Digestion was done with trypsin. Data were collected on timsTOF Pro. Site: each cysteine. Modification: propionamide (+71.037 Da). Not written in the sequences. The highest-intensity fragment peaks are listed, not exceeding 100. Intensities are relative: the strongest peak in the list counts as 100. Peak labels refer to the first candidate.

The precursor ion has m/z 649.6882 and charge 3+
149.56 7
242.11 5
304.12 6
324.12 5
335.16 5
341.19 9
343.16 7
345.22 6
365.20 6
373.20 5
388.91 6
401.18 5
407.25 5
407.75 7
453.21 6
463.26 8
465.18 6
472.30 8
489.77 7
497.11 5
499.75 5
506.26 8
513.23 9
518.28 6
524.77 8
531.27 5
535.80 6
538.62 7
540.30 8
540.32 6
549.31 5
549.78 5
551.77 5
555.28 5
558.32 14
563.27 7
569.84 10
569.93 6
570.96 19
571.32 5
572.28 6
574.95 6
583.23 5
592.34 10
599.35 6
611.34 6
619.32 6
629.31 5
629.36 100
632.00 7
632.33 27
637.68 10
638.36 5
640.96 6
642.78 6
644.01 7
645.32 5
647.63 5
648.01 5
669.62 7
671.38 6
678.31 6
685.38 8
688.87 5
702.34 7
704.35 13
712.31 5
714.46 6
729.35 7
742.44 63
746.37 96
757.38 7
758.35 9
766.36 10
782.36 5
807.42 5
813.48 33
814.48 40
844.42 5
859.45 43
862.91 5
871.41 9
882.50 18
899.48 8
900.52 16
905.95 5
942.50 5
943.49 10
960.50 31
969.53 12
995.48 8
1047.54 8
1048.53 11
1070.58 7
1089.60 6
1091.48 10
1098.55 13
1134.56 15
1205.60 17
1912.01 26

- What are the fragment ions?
  y4 at 518.28, y5 +N at 632.33, y6 +N at 746.37, y7 +L at 859.45, y8 +T at 960.50, y9 +S at 1047.54, y10 +S at 1134.56, y11 +A at 1205.60, b6 at 558.32, b7 +A at 629.36, b8 +L at 742.44, b9 +A at 813.48, b9 2+ at 407.25, b10 +S at 900.52, b17 2+ at 844.42, y6-NH3 at 729.35, y8-H2O at 942.50, y8-NH3 at 943.49, b6-H2O at 540.32, b10-H2O at 882.50, b11-H2O at 969.53, b12-H2O at 1070.58, b12-H2O 2+ at 535.80, b13-H2O 2+ at 592.34, precursor-NH3 3+ at 644.01

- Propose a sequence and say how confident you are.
  KAGITSALASSTLNNEELK
Confidence: very high

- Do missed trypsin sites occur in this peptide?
  missed=1; after K1.